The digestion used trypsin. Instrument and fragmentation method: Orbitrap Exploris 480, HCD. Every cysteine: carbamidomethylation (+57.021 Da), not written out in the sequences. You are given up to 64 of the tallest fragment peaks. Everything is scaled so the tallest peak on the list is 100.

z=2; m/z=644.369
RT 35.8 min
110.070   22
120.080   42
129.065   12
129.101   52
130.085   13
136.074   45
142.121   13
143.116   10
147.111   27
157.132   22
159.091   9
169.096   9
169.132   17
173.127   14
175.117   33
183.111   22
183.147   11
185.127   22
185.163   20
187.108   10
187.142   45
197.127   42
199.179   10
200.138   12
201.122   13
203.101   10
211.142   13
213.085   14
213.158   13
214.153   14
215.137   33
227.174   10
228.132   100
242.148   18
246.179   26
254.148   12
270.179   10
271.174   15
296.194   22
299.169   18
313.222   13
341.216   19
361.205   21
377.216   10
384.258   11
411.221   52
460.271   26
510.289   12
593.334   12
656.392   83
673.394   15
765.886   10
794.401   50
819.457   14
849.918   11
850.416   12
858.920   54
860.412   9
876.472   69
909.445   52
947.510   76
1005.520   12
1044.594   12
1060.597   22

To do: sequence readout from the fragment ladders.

Precursor (2+) at m/z 644.369: neutral mass 1286.723 Da.

y ladder (C-terminus first), start = water + proton (19.018):
y1 147.111: +128.093 = K
y2 246.179: +99.068 = V
y3 361.205: +115.026 = D
y4 460.271: +99.066 = V
y6 656.392: +196.121 = a gap (could be P + V, in either order)
y7 819.457: +163.065 = Y
y8 876.472: +57.015 = G
y9 947.510: +71.038 = A
y10 1060.597: +113.087 = L/I
From: last y ion; to: whole peptide (MH+); difference: 227.13 = a gap (could be A + R, or L/I + N, or Q + V, in either order)

b series, N-terminal residue first, counted from a proton (1.007):
b? 129.065: +128.058 = a gap (could be Q, or A + G, in either order)
b? 228.132: +99.067 = V
b? 341.216: +113.084 = L/I

So far the sequence reads (128.058 Da)VLAGY(196.121 Da)VDVK, with masses in place of the unread parts. Any L could be I.

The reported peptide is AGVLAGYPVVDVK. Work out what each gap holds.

Gap 128.058 -> AG (128.059)
Gap 196.121 -> PV (196.121)
Peptide mass: 1286.723 Da (calculated).

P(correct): 99%
Fragment matches: 228.132 [b3+], 656.392 [y6+], 947.510 [y9+], 876.472 [y8+], 129.101 [y1-H2O+], 411.221 [int(PVVD)], 136.074 [imm(Y)], 147.111 [y1+], 246.179 [y2+], 460.271 [y4+], 1060.597 [y10+], 296.194 [int(PVV)], 361.205 [y3+], 341.216 [b4+], 242.148 [int(LAG)], 819.457 [y7+], 313.222 [a4+], 130.085 [y1-NH3+], 129.065 [b2+], 200.138 [a3+], 510.289 [int(PVVDV)], 270.179 [int(GVL)]